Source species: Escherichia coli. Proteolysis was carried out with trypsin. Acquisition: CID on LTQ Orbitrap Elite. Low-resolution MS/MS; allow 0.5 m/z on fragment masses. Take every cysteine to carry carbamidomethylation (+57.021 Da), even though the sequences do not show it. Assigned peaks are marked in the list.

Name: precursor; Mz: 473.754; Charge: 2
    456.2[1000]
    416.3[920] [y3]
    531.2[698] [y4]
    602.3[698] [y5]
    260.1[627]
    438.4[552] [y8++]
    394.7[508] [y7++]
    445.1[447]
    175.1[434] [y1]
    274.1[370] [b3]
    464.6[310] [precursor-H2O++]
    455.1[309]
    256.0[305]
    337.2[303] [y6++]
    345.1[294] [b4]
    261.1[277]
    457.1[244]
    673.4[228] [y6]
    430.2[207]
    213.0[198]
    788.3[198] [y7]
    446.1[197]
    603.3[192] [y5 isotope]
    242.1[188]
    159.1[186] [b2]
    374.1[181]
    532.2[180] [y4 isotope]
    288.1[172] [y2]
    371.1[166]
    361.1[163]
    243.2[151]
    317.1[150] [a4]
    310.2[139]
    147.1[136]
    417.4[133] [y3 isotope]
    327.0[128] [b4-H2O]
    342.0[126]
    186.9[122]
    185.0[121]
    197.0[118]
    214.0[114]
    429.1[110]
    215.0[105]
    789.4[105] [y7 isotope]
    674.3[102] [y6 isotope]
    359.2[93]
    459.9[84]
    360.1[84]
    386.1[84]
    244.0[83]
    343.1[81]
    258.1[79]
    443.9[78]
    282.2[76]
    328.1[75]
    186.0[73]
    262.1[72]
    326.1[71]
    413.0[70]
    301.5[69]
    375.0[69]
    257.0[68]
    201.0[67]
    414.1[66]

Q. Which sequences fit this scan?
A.
1. ASDAADKLR - 99%

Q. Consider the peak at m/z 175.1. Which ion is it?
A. The peak at m/z 175.1 is assigned to y1, which represents the last residue (R), charge 1+.

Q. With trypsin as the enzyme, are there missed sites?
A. 1 left uncut: after K7.

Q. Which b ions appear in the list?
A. b2, b3 and b4.